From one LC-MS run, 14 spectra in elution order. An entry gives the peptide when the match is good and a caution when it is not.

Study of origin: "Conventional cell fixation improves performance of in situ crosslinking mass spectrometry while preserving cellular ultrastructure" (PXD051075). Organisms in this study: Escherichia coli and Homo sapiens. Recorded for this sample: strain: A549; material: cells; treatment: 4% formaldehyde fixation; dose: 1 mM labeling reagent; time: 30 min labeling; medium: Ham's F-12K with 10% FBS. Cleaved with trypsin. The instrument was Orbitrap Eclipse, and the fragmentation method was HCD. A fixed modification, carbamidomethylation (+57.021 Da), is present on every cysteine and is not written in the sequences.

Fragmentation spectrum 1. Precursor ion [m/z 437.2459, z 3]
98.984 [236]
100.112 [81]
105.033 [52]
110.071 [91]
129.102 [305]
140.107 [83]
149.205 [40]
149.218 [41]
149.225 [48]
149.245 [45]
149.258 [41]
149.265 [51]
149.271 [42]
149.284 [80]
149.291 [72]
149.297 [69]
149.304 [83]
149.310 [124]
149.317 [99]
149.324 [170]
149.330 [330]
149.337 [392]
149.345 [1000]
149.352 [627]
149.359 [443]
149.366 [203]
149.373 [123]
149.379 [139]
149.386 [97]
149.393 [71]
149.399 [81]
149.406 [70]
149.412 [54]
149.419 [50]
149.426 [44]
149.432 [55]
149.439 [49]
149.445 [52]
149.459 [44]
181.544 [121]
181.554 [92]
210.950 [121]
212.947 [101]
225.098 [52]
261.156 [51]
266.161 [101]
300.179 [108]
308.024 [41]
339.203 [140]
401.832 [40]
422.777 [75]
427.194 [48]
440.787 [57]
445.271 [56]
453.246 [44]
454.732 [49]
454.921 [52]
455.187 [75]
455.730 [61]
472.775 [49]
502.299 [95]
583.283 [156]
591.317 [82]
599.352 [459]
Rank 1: KTESHKPGK[+56.0262]NK (prob. 0.35)
Annotation: 599.352 -> y5, 129.102 -> y1-H2O, 583.283 -> b5, 300.179 -> y5(2+), 502.299 -> y4, 110.071 -> imm(H), 591.317 -> y10(2+), 261.156 -> y2

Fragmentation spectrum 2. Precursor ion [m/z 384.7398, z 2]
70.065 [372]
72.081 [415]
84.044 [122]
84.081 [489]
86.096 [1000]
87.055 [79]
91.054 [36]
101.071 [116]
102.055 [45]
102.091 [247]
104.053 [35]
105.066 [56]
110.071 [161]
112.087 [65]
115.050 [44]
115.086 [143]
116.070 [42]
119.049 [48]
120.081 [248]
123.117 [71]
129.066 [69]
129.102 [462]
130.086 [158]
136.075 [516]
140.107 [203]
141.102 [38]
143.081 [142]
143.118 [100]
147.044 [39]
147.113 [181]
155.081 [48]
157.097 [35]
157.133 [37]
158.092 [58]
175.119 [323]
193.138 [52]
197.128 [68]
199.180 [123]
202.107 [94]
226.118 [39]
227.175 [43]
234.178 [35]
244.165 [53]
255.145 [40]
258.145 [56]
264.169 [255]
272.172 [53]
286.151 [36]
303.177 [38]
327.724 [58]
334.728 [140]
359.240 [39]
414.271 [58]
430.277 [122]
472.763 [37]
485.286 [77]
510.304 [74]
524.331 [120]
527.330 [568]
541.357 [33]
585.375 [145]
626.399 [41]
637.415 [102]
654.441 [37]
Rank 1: AAVPAK[+56.0262]R (prob. 0.90)
Annotation: 527.330 -> y4, 72.081 -> imm(V), 70.065 -> imm(P), 175.119 -> y1, 264.169 -> y4(2+), 115.086 -> a2, 143.081 -> b2, 430.277 -> y3, 510.304 -> y4-NH3, 112.087 -> imm(R-NH3), 158.092 -> y1-NH3, 626.399 -> y5, 359.240 -> y2

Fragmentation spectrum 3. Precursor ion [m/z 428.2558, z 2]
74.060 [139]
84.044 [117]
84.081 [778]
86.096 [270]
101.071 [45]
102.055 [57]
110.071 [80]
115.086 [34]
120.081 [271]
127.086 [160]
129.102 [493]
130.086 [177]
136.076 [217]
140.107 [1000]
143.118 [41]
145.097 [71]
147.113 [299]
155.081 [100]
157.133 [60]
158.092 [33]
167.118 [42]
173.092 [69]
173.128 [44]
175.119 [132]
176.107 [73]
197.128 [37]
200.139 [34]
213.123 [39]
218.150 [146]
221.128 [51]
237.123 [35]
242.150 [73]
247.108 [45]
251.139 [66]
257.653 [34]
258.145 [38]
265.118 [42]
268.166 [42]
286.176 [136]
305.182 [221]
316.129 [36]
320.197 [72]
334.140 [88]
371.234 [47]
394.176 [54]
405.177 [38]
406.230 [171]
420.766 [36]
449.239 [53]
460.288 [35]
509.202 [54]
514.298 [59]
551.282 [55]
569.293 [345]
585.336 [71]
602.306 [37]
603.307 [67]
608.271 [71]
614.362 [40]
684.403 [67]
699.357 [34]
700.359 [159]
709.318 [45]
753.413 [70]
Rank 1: unknown

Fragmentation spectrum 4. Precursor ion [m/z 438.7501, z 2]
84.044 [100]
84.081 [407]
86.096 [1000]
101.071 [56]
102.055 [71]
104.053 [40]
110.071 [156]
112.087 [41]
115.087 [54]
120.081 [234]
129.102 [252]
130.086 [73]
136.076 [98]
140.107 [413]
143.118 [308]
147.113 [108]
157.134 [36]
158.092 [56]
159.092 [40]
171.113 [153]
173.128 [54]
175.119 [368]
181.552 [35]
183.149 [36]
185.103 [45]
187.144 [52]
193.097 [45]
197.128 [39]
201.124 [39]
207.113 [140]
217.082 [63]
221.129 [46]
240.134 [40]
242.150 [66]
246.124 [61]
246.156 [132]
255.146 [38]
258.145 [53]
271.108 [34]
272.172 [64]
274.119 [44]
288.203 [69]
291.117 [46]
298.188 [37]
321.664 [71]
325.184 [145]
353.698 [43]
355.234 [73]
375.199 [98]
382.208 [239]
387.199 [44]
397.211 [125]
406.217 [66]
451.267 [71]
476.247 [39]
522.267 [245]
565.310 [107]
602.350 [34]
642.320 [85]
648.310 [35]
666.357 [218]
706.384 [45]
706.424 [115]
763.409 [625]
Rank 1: IGK[+56.0262]FEAR (prob. 0.90)
Annotation: 86.096 -> imm(L/I), 763.409 -> y6, 175.119 -> y1, 143.118 -> a2, 522.267 -> y4, 382.208 -> y6(2+), 120.081 -> imm(F), 171.113 -> b2, 246.156 -> y2, 84.044 -> imm(E-H2O), 375.199 -> y3, 355.234 -> b3, 102.055 -> imm(E), 242.150 -> GK[+56.0262] internal, 158.092 -> y1-NH3, 706.384 -> y5, 353.698 -> y5(2+), 112.087 -> imm(R-NH3)

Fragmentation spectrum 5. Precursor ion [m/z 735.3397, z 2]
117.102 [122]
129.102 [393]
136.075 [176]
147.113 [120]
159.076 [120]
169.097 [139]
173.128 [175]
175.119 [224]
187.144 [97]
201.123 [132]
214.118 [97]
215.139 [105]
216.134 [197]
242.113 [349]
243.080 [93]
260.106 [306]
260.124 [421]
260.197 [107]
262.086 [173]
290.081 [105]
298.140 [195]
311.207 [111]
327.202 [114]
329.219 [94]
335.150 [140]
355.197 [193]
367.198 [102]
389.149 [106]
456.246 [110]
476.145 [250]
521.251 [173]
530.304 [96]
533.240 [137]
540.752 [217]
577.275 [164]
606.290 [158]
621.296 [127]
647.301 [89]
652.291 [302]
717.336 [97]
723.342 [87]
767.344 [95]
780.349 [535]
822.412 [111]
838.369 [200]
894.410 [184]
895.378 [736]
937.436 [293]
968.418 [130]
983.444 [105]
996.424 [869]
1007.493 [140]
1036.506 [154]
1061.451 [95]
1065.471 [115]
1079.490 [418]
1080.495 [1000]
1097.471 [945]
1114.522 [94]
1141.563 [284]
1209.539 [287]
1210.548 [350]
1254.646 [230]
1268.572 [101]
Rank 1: TGTLTTN[+0.9840]QMSVCR (prob. 0.99)
Annotation: 1097.471 -> y9, 996.424 -> y8, 895.378 -> y7, 780.349 -> y6, 260.124 -> b3, 1210.548 -> y10, 242.113 -> b3-H2O, 652.291 -> y5, 175.119 -> y1, 355.197 -> b4-H2O, 521.251 -> y4, 335.150 -> y2, 159.076 -> b2, 456.246 -> b5-H2O, 647.301 -> y11-H2O(2+)

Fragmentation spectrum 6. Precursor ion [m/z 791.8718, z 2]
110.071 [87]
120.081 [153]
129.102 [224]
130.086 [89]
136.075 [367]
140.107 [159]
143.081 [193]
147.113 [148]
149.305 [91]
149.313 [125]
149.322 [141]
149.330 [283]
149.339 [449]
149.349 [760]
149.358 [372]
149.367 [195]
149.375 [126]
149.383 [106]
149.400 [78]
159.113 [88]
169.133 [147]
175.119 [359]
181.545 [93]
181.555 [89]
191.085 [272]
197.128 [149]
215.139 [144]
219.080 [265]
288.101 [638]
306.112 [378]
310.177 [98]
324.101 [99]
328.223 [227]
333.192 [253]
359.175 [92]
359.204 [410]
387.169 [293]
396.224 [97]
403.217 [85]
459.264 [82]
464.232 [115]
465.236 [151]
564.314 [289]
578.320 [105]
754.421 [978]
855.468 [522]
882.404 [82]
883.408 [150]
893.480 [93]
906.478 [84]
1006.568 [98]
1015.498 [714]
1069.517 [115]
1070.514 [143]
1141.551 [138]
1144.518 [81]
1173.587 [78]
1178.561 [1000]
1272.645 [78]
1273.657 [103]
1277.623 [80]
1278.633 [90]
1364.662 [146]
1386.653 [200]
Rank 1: SMSVYCTPNK[+56.0262]PSR (prob. 0.90)
Annotation: 1178.561 -> y9, 754.421 -> y6, 1015.498 -> y8, 288.101 -> b3-H2O, 855.468 -> y7, 359.204 -> y3, 306.112 -> b3, 136.075 -> imm(Y), 175.119 -> y1, 387.169 -> b4-H2O, 191.085 -> a2, 219.080 -> b2, 1364.662 -> y11, 324.101 -> YC internal, 396.224 -> PNK[+56.0262] internal, 1278.633 -> y10 isotope, 1277.623 -> y10

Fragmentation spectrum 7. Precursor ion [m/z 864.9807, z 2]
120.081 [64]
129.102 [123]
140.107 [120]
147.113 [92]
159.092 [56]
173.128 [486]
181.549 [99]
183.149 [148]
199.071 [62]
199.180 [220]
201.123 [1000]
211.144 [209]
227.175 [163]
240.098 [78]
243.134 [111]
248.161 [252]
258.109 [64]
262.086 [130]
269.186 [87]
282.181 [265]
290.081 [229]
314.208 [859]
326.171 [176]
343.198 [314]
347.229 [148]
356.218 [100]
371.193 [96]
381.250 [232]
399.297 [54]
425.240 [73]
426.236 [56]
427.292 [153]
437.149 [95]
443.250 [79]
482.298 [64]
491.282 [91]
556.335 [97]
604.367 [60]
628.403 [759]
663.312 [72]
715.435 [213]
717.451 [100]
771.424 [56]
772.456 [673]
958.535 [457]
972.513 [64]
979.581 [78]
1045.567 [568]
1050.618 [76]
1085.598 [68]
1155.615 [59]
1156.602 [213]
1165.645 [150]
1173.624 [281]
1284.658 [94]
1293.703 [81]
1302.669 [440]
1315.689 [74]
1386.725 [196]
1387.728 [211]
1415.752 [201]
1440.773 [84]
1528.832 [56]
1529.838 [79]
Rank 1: TVIIEQSWGSPK[+56.0262]VTK (prob. 0.90)
Annotation: 201.123 -> b2, 314.208 -> b3, 628.403 -> y5, 772.456 -> y7, 1045.567 -> y9, 173.128 -> a2, 958.535 -> y8, 1302.669 -> y11, 1173.624 -> y10, 282.181 -> PK[+56.0262] internal, 248.161 -> y2, 381.250 -> PK[+56.0262]V internal, 199.180 -> II-CO internal, 715.435 -> y6, 1156.602 -> y10-NH3, 1415.752 -> y12, 227.175 -> II internal, 427.292 -> b4, 347.229 -> y3, 129.102 -> y1-H2O, 243.134 -> IE internal, 356.218 -> IIE internal, 556.335 -> b5, 371.193 -> IEQ internal, 1284.658 -> y11-H2O, 147.113 -> y1, 1529.838 -> y13 isotope, 240.098 -> EQ-H2O internal, 482.298 -> PK[+56.0262]VT internal, 258.109 -> EQ internal, 1155.615 -> y10-H2O, 426.236 -> GSPK[+56.0262] internal, 159.092 -> imm(W), 1528.832 -> y13, 771.424 -> b7, 399.297 -> a4

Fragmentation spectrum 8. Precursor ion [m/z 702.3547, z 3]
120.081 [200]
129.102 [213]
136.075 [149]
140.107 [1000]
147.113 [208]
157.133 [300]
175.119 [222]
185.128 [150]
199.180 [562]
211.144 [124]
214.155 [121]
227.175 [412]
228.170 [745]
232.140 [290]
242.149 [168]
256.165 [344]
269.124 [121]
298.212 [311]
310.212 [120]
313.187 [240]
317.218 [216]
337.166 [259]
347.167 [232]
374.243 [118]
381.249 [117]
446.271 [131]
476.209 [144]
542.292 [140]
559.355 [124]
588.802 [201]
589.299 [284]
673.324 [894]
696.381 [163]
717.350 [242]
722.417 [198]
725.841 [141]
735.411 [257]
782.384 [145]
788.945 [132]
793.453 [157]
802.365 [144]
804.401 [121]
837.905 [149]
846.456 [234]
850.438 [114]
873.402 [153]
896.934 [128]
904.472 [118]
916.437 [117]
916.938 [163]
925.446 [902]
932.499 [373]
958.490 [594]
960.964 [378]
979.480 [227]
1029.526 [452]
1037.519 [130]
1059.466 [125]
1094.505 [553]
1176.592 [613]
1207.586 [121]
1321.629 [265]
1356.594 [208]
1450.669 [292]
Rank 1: K[+56.0262]AGTQIENIDEDFRDGLK (prob. 0.85)
Annotation: 925.446 -> y16(2+), 228.170 -> a2, 1094.505 -> y9, 960.964 -> y17(2+), 256.165 -> b2, 157.133 -> a1, 1450.669 -> y12, 1321.629 -> y11, 735.411 -> y6, 313.187 -> b3, 979.480 -> y8, 317.218 -> y3, 129.102 -> y1-H2O, 147.113 -> y1, 120.081 -> imm(F), 916.938 -> y16-NH3(2+), 837.905 -> y14-NH3(2+), 782.384 -> y13(2+), 725.841 -> y12(2+), 542.292 -> b5, 896.934 -> y15(2+), 1207.586 -> y10, 916.437 -> y16-H2O(2+), 850.438 -> y7

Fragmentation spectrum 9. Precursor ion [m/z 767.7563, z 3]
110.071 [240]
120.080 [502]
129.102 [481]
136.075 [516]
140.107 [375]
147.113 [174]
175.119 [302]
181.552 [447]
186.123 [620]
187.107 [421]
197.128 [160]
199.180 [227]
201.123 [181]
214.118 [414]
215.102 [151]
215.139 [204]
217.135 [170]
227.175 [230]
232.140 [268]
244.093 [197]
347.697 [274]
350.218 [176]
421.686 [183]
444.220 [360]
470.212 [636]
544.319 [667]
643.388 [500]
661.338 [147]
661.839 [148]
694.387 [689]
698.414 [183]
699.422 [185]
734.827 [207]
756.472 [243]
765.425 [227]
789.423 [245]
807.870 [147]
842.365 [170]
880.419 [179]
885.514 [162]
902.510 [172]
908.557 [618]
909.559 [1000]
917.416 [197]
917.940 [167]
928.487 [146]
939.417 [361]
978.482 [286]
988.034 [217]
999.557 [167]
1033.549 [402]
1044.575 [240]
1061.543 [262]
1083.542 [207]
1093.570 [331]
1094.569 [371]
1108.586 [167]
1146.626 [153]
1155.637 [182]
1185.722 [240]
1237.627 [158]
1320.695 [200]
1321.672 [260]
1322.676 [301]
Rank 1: NVLSLTNKGEVFNELVGK[+56.0262]QR (prob. 0.40)
Annotation: 544.319 -> y4, 186.123 -> a2, 120.080 -> imm(F), 643.388 -> y5, 214.118 -> b2, 175.119 -> y1, 756.472 -> y6, 1044.575 -> y18(2+), 988.034 -> y17(2+), 1155.637 -> b11, 999.557 -> y8, 885.514 -> y7, 1146.626 -> y9

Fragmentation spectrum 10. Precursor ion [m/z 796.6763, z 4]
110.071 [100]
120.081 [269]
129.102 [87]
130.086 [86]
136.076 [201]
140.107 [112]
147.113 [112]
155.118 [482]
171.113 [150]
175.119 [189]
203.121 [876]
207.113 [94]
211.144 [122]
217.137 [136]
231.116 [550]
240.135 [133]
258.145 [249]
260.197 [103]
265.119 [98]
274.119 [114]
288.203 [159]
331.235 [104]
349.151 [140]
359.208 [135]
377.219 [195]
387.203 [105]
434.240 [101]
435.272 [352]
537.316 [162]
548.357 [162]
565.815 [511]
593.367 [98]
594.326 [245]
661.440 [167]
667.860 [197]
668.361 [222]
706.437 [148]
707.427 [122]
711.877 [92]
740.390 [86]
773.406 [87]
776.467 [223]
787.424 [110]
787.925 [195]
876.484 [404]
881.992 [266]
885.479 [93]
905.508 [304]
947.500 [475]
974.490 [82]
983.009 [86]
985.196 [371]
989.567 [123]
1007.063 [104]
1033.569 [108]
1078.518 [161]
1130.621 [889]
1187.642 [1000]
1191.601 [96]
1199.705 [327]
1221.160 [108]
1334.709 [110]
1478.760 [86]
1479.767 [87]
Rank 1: VMIGENVDEK[+56.0262]HLPTLDHPIIPADYVAIK (prob. 0.35)
Annotation: 203.121 -> a2, 231.116 -> b2, 947.500 -> y25(3+), 876.484 -> y8, 985.196 -> y26(3+), 435.272 -> K[+56.0262]HL internal, 1199.705 -> y11, 881.992 -> y16(2+), 136.076 -> imm(Y), 989.567 -> y9, 147.113 -> y1, 1221.160 -> y21(2+), 1007.063 -> y18(2+), 331.235 -> y3, 260.197 -> y2, 110.071 -> imm(H), 593.367 -> y5, 885.479 -> y23(3+), 129.102 -> y1-H2O, 130.086 -> y1-NH3

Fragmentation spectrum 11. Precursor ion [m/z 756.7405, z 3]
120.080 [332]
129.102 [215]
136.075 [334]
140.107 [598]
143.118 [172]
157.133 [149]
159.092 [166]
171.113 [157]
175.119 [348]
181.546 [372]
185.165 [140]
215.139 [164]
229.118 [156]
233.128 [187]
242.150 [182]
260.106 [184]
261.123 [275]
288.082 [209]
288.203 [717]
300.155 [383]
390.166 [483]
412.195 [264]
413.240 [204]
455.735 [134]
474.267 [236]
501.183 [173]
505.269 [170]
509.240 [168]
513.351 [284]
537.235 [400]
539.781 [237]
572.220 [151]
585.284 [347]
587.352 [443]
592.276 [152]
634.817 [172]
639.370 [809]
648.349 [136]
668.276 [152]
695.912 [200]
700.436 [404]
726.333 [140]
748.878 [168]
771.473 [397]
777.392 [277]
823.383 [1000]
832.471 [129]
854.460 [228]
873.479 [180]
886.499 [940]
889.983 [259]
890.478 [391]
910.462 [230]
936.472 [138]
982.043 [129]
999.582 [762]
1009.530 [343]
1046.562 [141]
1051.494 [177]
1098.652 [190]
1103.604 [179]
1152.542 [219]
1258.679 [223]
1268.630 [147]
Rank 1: K[+56.0262]GPGKQEEVCVIDALLADIR via the M+1 peak (prob. 0.40) or [+56.0262]-KGPGKQEEVCVIDALLADIR via the M+1 peak (prob. 0.25) or KGPGK[+56.0262]QEEVCVIDALLADIR via the M+1 peak (prob. 0.10)
Positional isomers that this scan does not fully resolve.
Annotation, taking the likeliest candidate: 886.499 -> y8, 999.582 -> y9, 288.203 -> y2, 587.352 -> y5, 700.436 -> y6, 771.473 -> y7, 300.155 -> IDA internal, 175.119 -> y1, 585.284 -> b10(2+), 1009.530 -> b9, 474.267 -> y4, 910.462 -> b8, 1258.679 -> y11, 1152.542 -> b10-NH3, 413.240 -> IDAL internal, 1098.652 -> y10, 242.150 -> b2, 634.817 -> b11(2+), 505.269 -> b9(2+), 748.878 -> b13(2+), 157.133 -> a1, 1268.630 -> b11, 455.735 -> b8(2+)

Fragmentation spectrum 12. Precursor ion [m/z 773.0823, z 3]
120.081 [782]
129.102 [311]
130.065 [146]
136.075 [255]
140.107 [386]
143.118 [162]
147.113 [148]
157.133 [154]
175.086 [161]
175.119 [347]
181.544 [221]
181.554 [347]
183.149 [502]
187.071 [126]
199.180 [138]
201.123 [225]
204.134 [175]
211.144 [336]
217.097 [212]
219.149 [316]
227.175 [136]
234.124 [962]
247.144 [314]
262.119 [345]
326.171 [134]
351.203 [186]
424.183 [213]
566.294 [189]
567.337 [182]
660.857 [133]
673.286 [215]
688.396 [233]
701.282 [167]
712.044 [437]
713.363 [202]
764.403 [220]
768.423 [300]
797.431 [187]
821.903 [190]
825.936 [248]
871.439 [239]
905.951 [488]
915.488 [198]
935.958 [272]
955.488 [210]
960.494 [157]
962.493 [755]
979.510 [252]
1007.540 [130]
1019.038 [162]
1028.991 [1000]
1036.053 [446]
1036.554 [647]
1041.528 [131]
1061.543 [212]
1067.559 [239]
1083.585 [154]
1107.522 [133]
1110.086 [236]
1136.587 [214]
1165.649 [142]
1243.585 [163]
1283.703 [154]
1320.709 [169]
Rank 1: VFLENVIRDAVTYTEHAK[+56.0262]R (prob. 0.35)
Annotation: 120.081 -> imm(F), 1036.554 -> y17(2+) isotope, 1036.053 -> y17(2+), 175.119 -> y1, 219.149 -> a2, 247.144 -> b2, 136.075 -> imm(Y), 979.510 -> y16(2+), 1061.543 -> y8, 797.431 -> y6, 567.337 -> y4, 960.494 -> y7

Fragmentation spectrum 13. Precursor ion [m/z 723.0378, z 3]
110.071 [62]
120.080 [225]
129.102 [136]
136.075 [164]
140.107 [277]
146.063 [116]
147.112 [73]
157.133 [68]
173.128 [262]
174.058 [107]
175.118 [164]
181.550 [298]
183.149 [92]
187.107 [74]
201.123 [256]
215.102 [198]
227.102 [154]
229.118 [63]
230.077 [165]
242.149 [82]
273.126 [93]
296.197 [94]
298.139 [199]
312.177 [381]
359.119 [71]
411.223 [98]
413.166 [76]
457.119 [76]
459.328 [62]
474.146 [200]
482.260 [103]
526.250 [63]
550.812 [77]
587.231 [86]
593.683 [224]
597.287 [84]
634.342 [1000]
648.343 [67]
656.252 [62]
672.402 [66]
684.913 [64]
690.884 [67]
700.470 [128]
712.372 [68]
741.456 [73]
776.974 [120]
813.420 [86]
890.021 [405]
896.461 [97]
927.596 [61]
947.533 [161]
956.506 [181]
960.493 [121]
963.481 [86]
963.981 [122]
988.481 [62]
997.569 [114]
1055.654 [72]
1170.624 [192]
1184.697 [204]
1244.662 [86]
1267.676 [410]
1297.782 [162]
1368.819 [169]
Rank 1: NN[+0.9840]EDISIIPPLFTVSVDHR (prob. 0.75) or N[+0.9840]NEDISIIPPLFTVSVDHR (prob. 0.25)
Positional isomers that this scan does not fully resolve.
Annotation, taking the likeliest candidate: 634.342 -> y11(2+), 1267.676 -> y11, 312.177 -> y2, 120.080 -> imm(F), 474.146 -> b4, 1170.624 -> y10, 230.077 -> b2, 175.118 -> y1, 960.493 -> y8, 813.420 -> y7, 587.231 -> b5, 457.119 -> b4-NH3, 359.119 -> b3, 712.372 -> y6, 690.884 -> y12(2+), 988.481 -> b18-NH3(2+), 656.252 -> b6-H2O, 110.071 -> imm(H)

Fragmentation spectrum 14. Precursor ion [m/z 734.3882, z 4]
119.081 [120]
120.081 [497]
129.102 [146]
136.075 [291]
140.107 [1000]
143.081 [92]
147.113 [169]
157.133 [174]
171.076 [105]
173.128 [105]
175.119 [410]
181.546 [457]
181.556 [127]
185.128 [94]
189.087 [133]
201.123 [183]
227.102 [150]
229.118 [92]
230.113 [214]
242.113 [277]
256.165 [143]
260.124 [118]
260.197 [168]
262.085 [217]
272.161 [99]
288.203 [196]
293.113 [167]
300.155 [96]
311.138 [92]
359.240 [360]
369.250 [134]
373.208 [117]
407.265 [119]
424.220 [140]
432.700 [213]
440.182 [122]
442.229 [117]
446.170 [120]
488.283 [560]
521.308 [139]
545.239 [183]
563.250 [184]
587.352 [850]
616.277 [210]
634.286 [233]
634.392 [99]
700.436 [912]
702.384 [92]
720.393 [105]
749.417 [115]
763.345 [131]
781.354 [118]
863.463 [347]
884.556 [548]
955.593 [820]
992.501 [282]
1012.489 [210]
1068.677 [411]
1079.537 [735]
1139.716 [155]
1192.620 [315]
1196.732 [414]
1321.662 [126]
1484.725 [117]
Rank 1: TCTTVAFTQVNSEDK[+56.0262]GALAK[+56.0262]LVEAIR (prob. 0.90)
Annotation: 700.436 -> y6, 587.352 -> y5, 955.593 -> y8, 488.283 -> y4, 884.556 -> y7, 120.081 -> imm(F), 1196.732 -> y11, 1068.677 -> y9, 175.119 -> y1, 359.240 -> y3, 634.286 -> b6, 262.085 -> b2, 230.113 -> TQ internal, 616.277 -> b6-H2O, 288.203 -> y2, 563.250 -> b5, 545.239 -> b5-H2O, 201.123 -> TV internal, 157.133 -> AL-CO internal, 1139.716 -> y10, 256.165 -> AK[+56.0262] internal, 369.250 -> LAK[+56.0262] internal, 763.345 -> b7-H2O, 446.170 -> b4-H2O, 781.354 -> b7, 373.208 -> TTVA internal, 173.128 -> TV-CO internal, 272.161 -> TVA internal, 300.155 -> DK[+56.0262] internal, 185.128 -> AL internal, 229.118 -> VE internal